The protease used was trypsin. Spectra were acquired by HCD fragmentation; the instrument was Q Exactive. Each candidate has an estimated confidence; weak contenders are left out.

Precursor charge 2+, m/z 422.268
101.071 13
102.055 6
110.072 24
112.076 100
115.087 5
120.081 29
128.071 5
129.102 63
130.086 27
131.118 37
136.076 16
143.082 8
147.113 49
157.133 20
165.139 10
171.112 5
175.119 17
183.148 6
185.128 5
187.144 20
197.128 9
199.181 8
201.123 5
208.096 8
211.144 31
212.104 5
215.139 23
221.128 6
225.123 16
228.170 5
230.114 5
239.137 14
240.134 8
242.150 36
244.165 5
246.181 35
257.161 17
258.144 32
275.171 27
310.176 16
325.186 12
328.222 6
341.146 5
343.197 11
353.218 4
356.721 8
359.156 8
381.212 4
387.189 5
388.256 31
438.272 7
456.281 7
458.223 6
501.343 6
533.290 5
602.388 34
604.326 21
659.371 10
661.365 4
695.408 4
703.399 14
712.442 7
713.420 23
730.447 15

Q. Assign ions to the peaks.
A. 147.113 y1, 275.171 y2, 388.256 y3, 501.343 y4, 602.388 y5, 730.447 y6, 242.150 b2, 343.197 b3, 456.281 b4, 129.102 y1-H2O, 130.086 y1-NH3, 257.161 y2-H2O, 258.144 y2-NH3, 713.420 y6-NH3, 356.721 y6-H2O^2, 225.123 b2-NH3, 325.186 b3-H2O, 438.272 b4-H2O, 328.222 internal TII, 101.071 imm. Q

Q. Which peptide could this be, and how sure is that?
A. IQTIIQK
P(correct): 99%

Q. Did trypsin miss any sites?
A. Count: 0.

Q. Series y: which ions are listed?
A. y1, y2, y3, y4, y5 and y6.

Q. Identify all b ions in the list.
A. b2, b3 and b4.